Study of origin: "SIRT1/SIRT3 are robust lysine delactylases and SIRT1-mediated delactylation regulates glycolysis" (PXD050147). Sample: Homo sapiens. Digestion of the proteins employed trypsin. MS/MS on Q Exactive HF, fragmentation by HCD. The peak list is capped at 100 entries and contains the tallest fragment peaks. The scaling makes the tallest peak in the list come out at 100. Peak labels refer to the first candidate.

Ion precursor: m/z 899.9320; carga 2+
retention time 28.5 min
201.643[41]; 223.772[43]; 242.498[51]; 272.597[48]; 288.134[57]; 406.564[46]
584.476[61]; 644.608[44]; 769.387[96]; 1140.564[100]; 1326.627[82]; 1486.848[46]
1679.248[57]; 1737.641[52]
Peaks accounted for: 1140.564 (y12), 769.387 (y8), 1326.627 (y14), 288.134 (b2)
Best hit: TWGQDAGSGK(+42.01)GGQGPPTR
Probability correct: 0.60
Observed mass: 1797.849 Da